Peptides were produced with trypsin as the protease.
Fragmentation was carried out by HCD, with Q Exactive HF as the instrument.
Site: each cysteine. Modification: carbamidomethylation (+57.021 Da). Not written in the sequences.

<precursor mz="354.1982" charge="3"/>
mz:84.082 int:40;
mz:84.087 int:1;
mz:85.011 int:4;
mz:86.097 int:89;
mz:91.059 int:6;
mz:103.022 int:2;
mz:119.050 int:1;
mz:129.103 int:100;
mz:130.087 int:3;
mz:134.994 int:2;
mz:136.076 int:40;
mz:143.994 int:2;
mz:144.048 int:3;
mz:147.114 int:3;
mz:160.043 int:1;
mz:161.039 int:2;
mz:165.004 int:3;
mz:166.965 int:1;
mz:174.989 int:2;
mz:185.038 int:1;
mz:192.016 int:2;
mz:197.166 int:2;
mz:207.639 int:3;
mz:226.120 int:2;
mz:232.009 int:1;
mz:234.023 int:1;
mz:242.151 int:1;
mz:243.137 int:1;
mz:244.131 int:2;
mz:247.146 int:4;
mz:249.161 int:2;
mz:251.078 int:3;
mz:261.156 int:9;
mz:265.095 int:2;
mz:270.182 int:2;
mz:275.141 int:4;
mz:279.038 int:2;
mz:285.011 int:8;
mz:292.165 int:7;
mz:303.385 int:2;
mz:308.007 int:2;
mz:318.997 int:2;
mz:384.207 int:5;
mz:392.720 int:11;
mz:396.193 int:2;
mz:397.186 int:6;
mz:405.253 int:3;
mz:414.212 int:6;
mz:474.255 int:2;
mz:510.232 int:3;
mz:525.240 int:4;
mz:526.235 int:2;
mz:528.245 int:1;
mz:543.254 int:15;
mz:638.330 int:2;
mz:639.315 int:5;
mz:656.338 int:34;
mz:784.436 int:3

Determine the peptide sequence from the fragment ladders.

Precursor m/z 354.1982 at 3+ works out to 1059.573 Da neutral mass.

y ions read from the C-terminal end; the starting point is water plus a proton (19.018):
y1 147.114: +128.096 = K
y2 261.156: +114.042 = N
y3 414.212: +153.056 = H(+15.99)
y4 543.254: +129.042 = E
y5 656.338: +113.084 = L/I
y6 784.436: +128.098 = K
From the last y ion to the intact peptide (MH+): 276.14 = a mass that would fit L/I + Y

What the steps support is <gap 276.14>KLEH[Oxidation]NK; they leave the rest open. Leu and Ile weigh the same, so both are written L.

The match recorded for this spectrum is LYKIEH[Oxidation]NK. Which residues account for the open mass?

- LY: calculated 276.147, observed 276.14
The peptide's calculated mass is 1059.571 Da.

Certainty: probable, 90%
Annotated peaks: 129.103 y1-H2O | 86.097 L/I immonium | 136.076 Y immonium | 84.082 K-NH3 immonium | 656.338 y5 | 543.254 y4 | 392.720 y6 2+ | 261.156 y2 | 292.165 internal YK | 414.212 y3 | 397.186 y3-NH3 | 384.207 y6-NH3 2+ | 639.315 y5-NH3 | 525.240 y4-H2O | 130.087 y1-NH3 | 405.253 b3 | 147.114 y1 | 784.436 y6 | 510.232 internal IEH[Oxidation]N | 638.330 y5-H2O | 396.193 internal IEH[Oxidation] | 249.161 a2 | 244.131 y2-NH3 | 526.235 y4-NH3 | 474.255 y7 2+ | 243.137 internal IE